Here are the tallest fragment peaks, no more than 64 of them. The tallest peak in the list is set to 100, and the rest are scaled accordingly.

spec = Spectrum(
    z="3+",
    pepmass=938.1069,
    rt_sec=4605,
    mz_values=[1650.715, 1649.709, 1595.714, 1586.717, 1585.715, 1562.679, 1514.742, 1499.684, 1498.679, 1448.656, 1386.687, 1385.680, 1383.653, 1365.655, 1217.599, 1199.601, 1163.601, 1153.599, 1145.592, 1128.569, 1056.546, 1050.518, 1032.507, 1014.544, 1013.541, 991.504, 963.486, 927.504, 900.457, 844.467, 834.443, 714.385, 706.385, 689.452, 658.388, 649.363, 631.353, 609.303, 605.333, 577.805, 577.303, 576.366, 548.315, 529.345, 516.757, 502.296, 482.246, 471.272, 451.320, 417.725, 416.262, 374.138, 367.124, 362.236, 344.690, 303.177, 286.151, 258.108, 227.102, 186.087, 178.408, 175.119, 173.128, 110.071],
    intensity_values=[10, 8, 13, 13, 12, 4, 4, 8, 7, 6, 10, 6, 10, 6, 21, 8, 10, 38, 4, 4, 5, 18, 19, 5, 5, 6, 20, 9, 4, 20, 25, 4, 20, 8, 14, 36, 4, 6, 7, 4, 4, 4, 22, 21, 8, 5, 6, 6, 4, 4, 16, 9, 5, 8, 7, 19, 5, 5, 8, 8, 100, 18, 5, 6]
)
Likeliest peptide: (tmtpro)-GWTGQESLSDS(fo)DPEM(ox)WELLQR [0.85]; other [0.15]
PTMs: a TMTpro tag on the N-terminus, formylation on S11 and oxidation on M15
Molecular formula: C115[13C]7H183N29[15N]2O43S
Monoisotopic mass: 2811.2982 Da
Error: +0.2 ppm
Intensity explained: 69%
Organism: Homo sapiens
Ion assignments: y(1)+ 175.119, y(2)+ 303.177, y(3)+ 416.262, y(4)+ 529.345, y(5)+ 658.388, y(6)+ 844.467, y(7)+ 991.504, y(9)+ 1217.599, y(9)++ 609.303, y(12)+ 1562.679, y(13)+ 1649.709, b(1)+ 362.236, b(2)+ 548.315, b(3)+ 649.363, b(4)+ 706.385, b(5)+ 834.443, b(6)+ 963.486, b(7)+ 1050.518, b(8)+ 1163.601, b(10)+ 1365.655, b(12)+ 1595.714, y(2)-NH3+ 286.151, y(7)-CH4SO+ 927.504, y(8)-CH4SO+ 1056.546, y(9)-CH4SO+ 1153.599, y(9)-CH4SO++ 577.303, y(11)-CH4SO+ 1383.653, y(12)-CH4SO+ 1498.679, y(13)-CH4SO+ 1585.715, b(3)-H2O+ 631.353, b(7)-H2O+ 1032.507, b(8)-H2O+ 1145.592, internal-GQ 186.087, internal-PE 227.102, internal-QE 258.108, internal-PEM(ox) 374.138, y(9)-CH4SO++ M+1 577.805, y(12)-CH4SO+ M+1 1499.684, y(13)-CH4SO+ M+1 1586.717, y(13)+ M+1 1650.715

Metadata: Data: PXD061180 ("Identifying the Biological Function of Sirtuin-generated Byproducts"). The sample material stems from Homo sapiens. Conditions of this sample: strain: HCT116; material: cell lysate; extract: soluble fraction after 48-58 °C heat gradient; multiplexed treatments: water control, O-acetyl-ADP-ribose, ADP-ribose, nicotinamide, NAD, AMP (1 mM each). Proteins were digested with trypsin. MS/MS on Orbitrap Fusion Lumos, fragmentation by HCD.